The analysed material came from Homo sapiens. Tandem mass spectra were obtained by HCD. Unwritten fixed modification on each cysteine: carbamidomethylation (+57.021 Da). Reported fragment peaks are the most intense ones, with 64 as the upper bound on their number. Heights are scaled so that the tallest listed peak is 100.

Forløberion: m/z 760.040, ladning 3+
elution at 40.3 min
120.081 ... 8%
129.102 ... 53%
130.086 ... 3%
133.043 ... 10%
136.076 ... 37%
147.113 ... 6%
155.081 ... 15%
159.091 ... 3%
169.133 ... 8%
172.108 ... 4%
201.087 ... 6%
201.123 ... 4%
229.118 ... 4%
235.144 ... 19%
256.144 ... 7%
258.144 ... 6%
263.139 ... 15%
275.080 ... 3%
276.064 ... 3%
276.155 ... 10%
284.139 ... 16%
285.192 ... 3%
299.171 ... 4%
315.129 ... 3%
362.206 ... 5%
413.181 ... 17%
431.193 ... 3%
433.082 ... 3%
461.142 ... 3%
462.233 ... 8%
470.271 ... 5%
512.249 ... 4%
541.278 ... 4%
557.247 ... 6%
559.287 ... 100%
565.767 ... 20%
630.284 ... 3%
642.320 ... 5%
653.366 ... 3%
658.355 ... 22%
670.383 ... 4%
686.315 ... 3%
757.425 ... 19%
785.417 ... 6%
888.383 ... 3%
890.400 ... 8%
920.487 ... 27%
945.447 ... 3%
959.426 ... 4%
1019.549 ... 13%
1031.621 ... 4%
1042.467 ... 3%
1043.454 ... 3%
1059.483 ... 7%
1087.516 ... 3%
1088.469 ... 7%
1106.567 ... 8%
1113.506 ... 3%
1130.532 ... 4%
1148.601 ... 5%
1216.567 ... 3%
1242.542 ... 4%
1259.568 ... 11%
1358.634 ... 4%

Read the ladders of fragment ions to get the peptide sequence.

In neutral form, the 3+ precursor at m/z 760.040 has a mass of 2277.098 Da.

The y series goes from the C-terminus, and its starting value is water plus a proton (19.018):
y1 147.113: +128.095 = K
y2 276.155: +129.042 = E
y3 462.233: +186.078 = W
y4 559.287: +97.054 = P
y5 658.355: +99.068 = V
y6 757.425: +99.070 = V
y7 920.487: +163.062 = Y
y8 1019.549: +99.062 = V
y9 1148.601: +129.052 = E
Intact peptide (MH+) less the final y ion: 1129.50 = a gap, not read here

b ladder, starting at 1.007 for a proton, read from the N-terminus:
b1 172.108: +171.101 = K with the terminal +43.01
b2 285.192: +113.084 = L/I
b4 470.271: +185.079 = a gap, perhaps A + N, or G + Q
b6 670.383: +200.112 = a gap, perhaps L/I + S, or T + V
b7 785.417: +115.034 = D
b8 945.447: +160.030 = C(+57.02)
b9 1059.483: +114.036 = N
b10 1130.532: +71.049 = A
b11 1259.568: +129.036 = E
b12 1358.634: +99.066 = V

Combined: (carb)-KL<gap 185.079><gap 200.112>DCNAEVYVVPWEK. These steps give only the mass of each gap. L = Leu or Ile.

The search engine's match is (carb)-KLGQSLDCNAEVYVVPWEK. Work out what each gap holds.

Gap 185.079 -> GQ (185.080)
Gap 200.112 -> SL (200.116)
The whole peptide comes to 2277.110 Da, against 2277.098 measured.

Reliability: probable
Assigned peaks:
y1-H2O+	129.102
y1-NH3+	130.086
imm C(cam)	133.043
imm Y	136.076
y1+	147.113
imm W	159.091
b1+	172.108
AE internal	201.087
SL internal	201.123
LD internal	229.118
VY-CO internal	235.144
PW-CO internal	256.144
y2-H2O+	258.144
VY internal	263.139
CN internal	275.080
DC internal	276.064
y2+	276.155
PW internal	284.139
b2+	285.192
LGQ internal	299.171
NAE internal	315.129
VYV internal	362.206
PWE internal	413.181
DCNA internal	461.142
y3+	462.233
b4+	470.271
VPWE internal	512.249
y4-H2O+	541.278
b10-NH3++	557.247
y4+	559.287
b10++	565.767
b11++	630.284
b6-NH3+	653.366
y5+	658.355
b6+	670.383
y6+	757.425
b7+	785.417
y7+	920.487
b8+	945.447
y8+	1019.549
b9-NH3+	1042.467
b9+	1059.483
b10-NH3+	1113.506
b10+	1130.532
y9+	1148.601
b11-NH3+	1242.542
b11+	1259.568
b12+	1358.634